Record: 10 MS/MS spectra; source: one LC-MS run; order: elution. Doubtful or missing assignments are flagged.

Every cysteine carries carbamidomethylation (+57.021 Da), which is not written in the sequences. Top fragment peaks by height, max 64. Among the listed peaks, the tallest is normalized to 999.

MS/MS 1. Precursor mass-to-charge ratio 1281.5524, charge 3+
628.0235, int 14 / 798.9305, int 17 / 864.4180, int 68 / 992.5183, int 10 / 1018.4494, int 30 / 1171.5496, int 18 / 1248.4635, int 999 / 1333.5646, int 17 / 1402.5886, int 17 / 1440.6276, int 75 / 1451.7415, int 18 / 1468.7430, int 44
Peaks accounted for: y14++ = 798.9305, y8+ = 864.4180, y9+ = 992.5183, b8+ = 1018.4494, y21++ = 1171.5496, b11+ = 1333.5646, b12-H3PO4+ = 1402.5886, b25-H3PO4++ = 1440.6276, y13-NH3+ = 1451.7415, y13+ = 1468.7430
Interpretation: FRNQVEEDAEDS(ph)GEADDEEKPEIHKPGQNSFSK picked at isotope +1 0.60

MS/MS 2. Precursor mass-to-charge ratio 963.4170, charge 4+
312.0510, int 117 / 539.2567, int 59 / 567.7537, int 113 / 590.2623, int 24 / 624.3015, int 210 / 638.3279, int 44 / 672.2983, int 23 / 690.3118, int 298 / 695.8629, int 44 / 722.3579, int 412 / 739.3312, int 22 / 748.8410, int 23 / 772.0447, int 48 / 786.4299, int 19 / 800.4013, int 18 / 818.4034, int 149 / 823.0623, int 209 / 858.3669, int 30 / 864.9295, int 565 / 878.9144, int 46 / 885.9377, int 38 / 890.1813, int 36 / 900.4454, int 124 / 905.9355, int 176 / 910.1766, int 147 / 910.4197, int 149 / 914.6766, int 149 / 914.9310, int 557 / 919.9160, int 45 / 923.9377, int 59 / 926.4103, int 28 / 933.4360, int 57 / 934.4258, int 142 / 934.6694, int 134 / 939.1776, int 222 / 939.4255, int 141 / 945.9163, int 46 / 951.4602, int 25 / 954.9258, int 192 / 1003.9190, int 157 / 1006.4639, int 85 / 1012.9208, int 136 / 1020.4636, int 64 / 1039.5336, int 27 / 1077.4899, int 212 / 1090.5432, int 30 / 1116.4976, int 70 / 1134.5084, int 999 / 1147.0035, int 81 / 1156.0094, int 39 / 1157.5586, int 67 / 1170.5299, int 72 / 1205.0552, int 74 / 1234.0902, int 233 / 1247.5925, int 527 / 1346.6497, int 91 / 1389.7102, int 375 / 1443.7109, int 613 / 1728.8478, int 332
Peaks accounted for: y11++ = 567.7537, y12++ = 624.3015, b5+ = 638.3279, y6-H2O+ = 672.2983, y6+ = 690.3118, y14++ = 722.3579, y7-H2O+ = 800.4013, y7+ = 818.4034, y17++ = 864.9295, y18++ = 900.4454, y8+ = 933.4360, b20-H3PO4++ = 1012.9208, y9+ = 1020.4636, b10-H3PO4+ = 1039.5336, y10+ = 1077.4899, y11-H2O+ = 1116.4976, y11+ = 1134.5084, y12+ = 1247.5925, y13+ = 1346.6497, y14+ = 1443.7109, y17+ = 1728.8478
Interpretation: KTS(ph)IKSHMSGS(ph)PGPGGS(ph)NTAPSTPVIGGSDKPGMEEK 0.10; KTS(ph)IKSHMS(ph)GS(ph)PGPGGSNTAPSTPVIGGSDKPGMEEK 0.10; KTS(ph)IKS(ph)HMSGS(ph)PGPGGSNTAPSTPVIGGSDKPGMEEK 0.10; KT(ph)SIKSHMSGS(ph)PGPGGS(ph)NTAPSTPVIGGSDKPGMEEK 0.05
Positional isomers that this scan does not fully resolve.

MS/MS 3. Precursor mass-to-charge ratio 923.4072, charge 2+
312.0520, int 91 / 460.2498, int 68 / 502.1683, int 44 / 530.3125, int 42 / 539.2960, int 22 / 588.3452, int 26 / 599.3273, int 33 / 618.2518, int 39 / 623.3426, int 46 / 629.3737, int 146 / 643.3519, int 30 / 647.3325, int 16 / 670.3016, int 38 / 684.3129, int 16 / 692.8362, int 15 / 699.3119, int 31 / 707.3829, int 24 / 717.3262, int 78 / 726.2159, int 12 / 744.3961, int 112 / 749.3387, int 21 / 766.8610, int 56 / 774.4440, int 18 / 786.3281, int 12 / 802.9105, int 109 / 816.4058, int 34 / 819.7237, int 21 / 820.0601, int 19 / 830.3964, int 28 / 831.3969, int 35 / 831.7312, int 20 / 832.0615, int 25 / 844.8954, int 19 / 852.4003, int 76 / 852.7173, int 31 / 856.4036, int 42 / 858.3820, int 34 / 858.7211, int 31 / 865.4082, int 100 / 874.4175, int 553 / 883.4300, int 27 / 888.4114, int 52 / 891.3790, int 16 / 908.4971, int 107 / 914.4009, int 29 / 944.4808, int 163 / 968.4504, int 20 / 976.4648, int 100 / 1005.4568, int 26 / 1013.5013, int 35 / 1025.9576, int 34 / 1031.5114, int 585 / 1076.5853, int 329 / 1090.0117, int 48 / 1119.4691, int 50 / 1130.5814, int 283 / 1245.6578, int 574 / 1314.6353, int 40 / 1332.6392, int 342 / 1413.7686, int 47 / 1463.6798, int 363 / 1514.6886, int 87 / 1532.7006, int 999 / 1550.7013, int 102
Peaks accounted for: b6-H3PO4+ = 618.2518, y5+ = 629.3737, b7-H3PO4+ = 717.3262, y6+ = 744.3961, y14-H2O++ = 766.8610, y15-NH3++ = 831.3969, precursor-H3PO4++ = 874.4175, precursor-H2O++ = 914.4009, y8+ = 944.4808, y9-H2O+ = 1013.5013, y9+ = 1031.5114, b11-H3PO4+ = 1119.4691, y10+ = 1130.5814, y12-H2O+ = 1314.6353, y12+ = 1332.6392, y13+ = 1463.6798, y14-H2O+ = 1532.7006, y14+ = 1550.7013
Interpretation: S(ph)KSMSDVSAEDVQNLR 0.85; SKS(ph)MSDVSAEDVQNLR 0.15
Positional isomers that this scan does not fully resolve.
Modified residues: phosphorylation on S1; Elemental formula: C70H121N22O32PS; Intensity explained: 60%; Backbone bonds with an ion: 8 of 15; Taxon: Homo sapiens

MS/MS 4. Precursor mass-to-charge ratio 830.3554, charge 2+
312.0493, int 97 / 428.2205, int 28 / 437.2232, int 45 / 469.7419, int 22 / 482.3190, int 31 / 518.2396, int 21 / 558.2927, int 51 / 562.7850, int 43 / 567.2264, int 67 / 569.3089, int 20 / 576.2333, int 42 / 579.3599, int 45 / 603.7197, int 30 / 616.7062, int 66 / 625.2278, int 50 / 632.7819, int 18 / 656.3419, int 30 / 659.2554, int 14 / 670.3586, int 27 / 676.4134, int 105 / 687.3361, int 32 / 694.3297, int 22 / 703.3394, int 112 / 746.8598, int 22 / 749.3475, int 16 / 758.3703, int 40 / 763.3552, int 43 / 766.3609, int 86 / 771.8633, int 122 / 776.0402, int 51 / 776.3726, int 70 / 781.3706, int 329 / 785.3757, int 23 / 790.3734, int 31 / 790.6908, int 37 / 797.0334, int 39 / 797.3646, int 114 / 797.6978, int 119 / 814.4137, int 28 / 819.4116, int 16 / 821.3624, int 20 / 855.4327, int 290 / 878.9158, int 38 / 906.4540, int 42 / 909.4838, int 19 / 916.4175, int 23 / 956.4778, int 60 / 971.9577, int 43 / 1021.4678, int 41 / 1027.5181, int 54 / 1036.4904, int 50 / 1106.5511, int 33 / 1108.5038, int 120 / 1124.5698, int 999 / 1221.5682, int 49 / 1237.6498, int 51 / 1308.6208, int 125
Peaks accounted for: y5+ = 569.3089, y6+ = 656.3419, y13-H2O++ = 694.3297, y13++ = 703.3394, y14++ = 746.8598, precursor-H3PO4++ = 781.3706, y7+ = 819.4116, precursor-H2O++ = 821.3624, y8+ = 906.4540, y9+ = 1021.4678, y10+ = 1108.5038, y11+ = 1221.5682, y12+ = 1308.6208
Interpretation: S(ph)SPSLSDSYSHLSGR 0.85; SS(ph)PSLSDSYSHLSGR 0.10
Positional isomers that this scan does not fully resolve.
Modified residues: phosphorylation on S1; Elemental formula: C65H103N20O29P; Intensity explained: 22%; Backbone bonds with an ion: 10 of 14; Taxon: Homo sapiens

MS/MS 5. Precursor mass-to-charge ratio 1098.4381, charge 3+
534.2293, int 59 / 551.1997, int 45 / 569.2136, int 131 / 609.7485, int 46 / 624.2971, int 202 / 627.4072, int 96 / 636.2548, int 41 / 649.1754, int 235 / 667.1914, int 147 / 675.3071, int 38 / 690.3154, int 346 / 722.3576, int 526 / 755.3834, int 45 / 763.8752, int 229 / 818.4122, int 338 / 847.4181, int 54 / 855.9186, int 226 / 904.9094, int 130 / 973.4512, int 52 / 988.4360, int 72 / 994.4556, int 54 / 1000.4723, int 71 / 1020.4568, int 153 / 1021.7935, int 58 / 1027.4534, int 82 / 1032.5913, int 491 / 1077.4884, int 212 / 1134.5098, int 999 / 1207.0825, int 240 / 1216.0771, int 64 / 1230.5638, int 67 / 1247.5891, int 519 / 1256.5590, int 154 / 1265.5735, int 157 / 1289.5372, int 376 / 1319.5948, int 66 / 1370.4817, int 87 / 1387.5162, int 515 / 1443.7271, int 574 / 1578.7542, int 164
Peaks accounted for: b12-H3PO4++ = 551.1997, b6-H3PO4+ = 569.2136, y12++ = 624.2971, b6-H2O+ = 649.1754, b6+ = 667.1914, internal-PST(ph)PVI = 675.3071, y6+ = 690.3154, y14++ = 722.3576, y15-H3PO4++ = 763.8752, y7+ = 818.4122, y17-H3PO4++ = 855.9186, y17++ = 904.9094, y9+ = 1020.4568, y10+ = 1077.4884, y11+ = 1134.5098, y12-NH3+ = 1230.5638, y12+ = 1247.5891, b15-H3PO4+ = 1387.5162, y14+ = 1443.7271
Interpretation: SHMSGS(ph)PGPGGS(ph)NTAPST(ph)PVIGGSDKPGMEEK 0.25; SHMS(ph)GSPGPGGS(ph)NTAPST(ph)PVIGGSDKPGMEEK 0.15; SHMSGS(ph)PGPGGSNT(ph)APST(ph)PVIGGSDKPGMEEK 0.15; SHMS(ph)GSPGPGGSNT(ph)APST(ph)PVIGGSDKPGMEEK 0.10
Positional isomers that this scan does not fully resolve.

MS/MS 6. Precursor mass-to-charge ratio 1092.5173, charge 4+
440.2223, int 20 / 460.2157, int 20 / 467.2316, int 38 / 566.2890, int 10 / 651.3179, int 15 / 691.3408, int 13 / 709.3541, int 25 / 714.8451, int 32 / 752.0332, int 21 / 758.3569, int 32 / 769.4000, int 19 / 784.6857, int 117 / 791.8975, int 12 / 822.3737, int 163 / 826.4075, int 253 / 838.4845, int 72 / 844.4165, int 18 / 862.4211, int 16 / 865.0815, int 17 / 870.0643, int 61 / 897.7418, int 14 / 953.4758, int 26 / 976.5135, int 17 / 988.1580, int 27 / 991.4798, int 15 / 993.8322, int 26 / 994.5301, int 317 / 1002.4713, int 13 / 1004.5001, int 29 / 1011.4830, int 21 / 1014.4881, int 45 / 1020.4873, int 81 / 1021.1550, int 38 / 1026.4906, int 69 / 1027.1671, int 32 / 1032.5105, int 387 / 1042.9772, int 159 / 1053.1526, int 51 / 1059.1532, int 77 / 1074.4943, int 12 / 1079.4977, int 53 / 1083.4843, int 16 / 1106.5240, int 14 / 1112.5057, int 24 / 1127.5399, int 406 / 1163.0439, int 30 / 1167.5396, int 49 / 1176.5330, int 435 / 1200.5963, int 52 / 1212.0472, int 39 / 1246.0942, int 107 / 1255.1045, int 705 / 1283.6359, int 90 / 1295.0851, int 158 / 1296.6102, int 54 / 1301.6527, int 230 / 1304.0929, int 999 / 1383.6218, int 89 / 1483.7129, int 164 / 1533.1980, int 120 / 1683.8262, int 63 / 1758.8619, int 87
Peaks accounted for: b4+ = 460.2157, b12++ = 651.3179, y18++ = 1014.4881, b11+ = 1200.5963, b21-NH3++ = 1212.0472, b12-H2O+ = 1283.6359, b12+ = 1301.6527, y26++ = 1533.1980, y15+ = 1683.8262
Interpretation: TDSRLNLLDDGTLMIQNT(ph)QETDQGIYQCM(ox)AKNVAGEVK picked at isotope +1 0.30; TDSRLNLLDDGTLMIQNTQET(ph)DQGIYQCM(ox)AKNVAGEVK picked at isotope +1 0.05
Positional isomers that this scan does not fully resolve.

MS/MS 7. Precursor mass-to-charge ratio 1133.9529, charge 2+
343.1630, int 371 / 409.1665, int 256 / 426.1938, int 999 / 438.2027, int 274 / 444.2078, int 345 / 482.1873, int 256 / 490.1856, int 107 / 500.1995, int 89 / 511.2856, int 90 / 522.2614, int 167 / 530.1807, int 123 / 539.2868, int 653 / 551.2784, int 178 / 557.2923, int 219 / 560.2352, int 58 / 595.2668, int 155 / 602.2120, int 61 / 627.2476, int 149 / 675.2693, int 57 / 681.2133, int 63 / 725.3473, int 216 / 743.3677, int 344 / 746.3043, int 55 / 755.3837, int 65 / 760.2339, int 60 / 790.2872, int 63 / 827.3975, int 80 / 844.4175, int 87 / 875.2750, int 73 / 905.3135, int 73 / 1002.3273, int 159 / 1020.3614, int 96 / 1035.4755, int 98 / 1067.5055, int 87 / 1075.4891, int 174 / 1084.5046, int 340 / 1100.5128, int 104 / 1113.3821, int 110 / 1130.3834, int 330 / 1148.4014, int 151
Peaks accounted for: b5+ = 560.2352, b6+ = 675.2693, b7+ = 746.3043, y6+ = 790.2872, y7+ = 905.3135
Interpretation: GLMEEDAEPIFEDVMMS(ph)SR picked at isotope +1 0.40; GLMEEDAEPIFEDVMMSS(ph)R picked at isotope +1 0.35
Positional isomers that this scan does not fully resolve.

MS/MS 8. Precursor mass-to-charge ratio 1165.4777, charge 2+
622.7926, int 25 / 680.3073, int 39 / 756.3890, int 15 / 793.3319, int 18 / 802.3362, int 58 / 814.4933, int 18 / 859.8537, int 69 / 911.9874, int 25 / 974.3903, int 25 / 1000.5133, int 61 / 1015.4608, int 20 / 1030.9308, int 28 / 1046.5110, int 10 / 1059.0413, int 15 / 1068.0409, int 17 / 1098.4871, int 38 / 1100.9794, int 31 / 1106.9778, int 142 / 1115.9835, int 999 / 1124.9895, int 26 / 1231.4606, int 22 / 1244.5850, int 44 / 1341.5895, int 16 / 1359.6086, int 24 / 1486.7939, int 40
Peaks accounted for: y11-H3PO4++ = 622.7926, y12-H3PO4++ = 680.3073, y7-H3PO4+ = 756.3890, y14-H3PO4++ = 802.3362, y15-H3PO4++ = 859.8537, y17-H3PO4++ = 974.3903, y9-H3PO4+ = 1000.5133, y18-H3PO4++ = 1030.9308, y9+ = 1098.4871, precursor-H3PO4++ = 1115.9835, b11+ = 1231.4606, y11-H3PO4+ = 1244.5850, y12-H3PO4+ = 1359.6086
Interpretation: GIINDDEDDEDLMMAS(ph)GRPR picked at isotope +1 0.90
Modified residues: phosphorylation on S16; Elemental formula: C89H146N27O40PS2; Intensity explained: 79%; Backbone bonds with an ion: 1 of 19; Taxon: Homo sapiens

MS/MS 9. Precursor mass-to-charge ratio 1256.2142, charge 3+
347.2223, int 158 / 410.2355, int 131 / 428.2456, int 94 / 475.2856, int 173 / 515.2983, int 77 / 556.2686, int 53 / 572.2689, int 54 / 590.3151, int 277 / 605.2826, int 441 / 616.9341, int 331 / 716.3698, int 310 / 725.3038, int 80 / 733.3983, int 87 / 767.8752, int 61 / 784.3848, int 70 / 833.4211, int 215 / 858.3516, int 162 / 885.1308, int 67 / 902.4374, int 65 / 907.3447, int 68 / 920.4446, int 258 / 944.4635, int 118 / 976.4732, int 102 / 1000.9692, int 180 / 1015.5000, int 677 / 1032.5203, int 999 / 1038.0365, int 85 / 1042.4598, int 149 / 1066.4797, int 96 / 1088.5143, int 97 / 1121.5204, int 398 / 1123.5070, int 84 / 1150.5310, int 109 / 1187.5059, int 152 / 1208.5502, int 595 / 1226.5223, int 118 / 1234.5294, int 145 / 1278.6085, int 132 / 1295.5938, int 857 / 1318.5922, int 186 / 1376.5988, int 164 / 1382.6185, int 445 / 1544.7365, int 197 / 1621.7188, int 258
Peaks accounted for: y3+ = 347.2223, b4-H2O+ = 410.2355, b4+ = 428.2456, y4+ = 475.2856, y5+ = 590.3151, internal-PAHPMA = 605.2826, b7-NH3+ = 716.3698, b7+ = 733.3983, y7+ = 833.4211, y8-H2O+ = 902.4374, y8+ = 920.4446, b9-NH3+ = 944.4635, b10-NH3+ = 1015.5000, b10+ = 1032.5203, y10+ = 1121.5204, y11+ = 1208.5502, b24-H2O++ = 1226.5223, y12+ = 1295.5938, b13-NH3+ = 1376.5988, y13+ = 1382.6185
Interpretation: QSLVPAHPMAPPS(ph)PSTTSSNNNSSSSSNSGWDQLSK picked at isotope +2 0.35; QSLVPAHPMAPPSPS(ph)TTSSNN(deam)NSSSSSNSGWDQLSK picked at isotope +1 0.15; QSLVPAHPMAPPSPS(ph)TTSSN(deam)NNSSSSSNSGWDQLSK picked at isotope +1 0.10; QSLVPAHPMAPPSPS(ph)TTSSNNN(deam)SSSSSNSGWDQLSK picked at isotope +1 0.05

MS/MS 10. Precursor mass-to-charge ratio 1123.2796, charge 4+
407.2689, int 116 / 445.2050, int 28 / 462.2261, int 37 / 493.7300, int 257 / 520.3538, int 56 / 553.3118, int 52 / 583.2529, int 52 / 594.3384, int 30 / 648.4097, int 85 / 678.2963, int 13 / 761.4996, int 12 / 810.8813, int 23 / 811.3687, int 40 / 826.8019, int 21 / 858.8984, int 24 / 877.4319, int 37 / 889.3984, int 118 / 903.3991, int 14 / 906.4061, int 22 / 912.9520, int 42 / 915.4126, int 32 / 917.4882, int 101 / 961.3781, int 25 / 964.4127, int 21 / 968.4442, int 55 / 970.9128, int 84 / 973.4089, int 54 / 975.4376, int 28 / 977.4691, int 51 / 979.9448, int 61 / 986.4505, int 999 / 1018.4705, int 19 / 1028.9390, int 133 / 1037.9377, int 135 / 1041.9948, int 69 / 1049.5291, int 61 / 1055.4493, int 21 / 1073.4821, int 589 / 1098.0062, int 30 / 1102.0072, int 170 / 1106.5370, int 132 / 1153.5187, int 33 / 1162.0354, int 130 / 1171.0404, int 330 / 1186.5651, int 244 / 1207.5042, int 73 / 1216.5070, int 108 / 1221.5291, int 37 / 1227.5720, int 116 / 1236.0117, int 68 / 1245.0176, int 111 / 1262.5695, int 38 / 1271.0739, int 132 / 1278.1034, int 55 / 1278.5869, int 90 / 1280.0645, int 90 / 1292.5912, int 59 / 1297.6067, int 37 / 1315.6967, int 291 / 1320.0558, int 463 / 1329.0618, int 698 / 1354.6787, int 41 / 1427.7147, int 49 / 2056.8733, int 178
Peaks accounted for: y16++ = 877.4319, y17++ = 912.9520, y18++ = 977.4691, y19++ = 1041.9948, y20-NH3++ = 1098.0062, y20++ = 1106.5370, y21-H2O++ = 1162.0354, y21++ = 1171.0404, y22++ = 1227.5720, y23++ = 1278.1034, b12+ = 1315.6967, y12+ = 1354.6787
Interpretation: RKASISLTDDEVDDEEETIEEEEANEGVVDHQTELSNLAK picked at isotope +3 0.90
Modified residues: none; Elemental formula: C184H296N50O80; Intensity explained: 18%; Backbone bonds with an ion: 10 of 39; Taxon: Homo sapiens

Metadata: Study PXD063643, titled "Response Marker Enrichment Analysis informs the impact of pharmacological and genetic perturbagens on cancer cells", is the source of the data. The biological material was derived from Homo sapiens. Digestion enzyme: trypsin. The measurements were made on Q Exactive.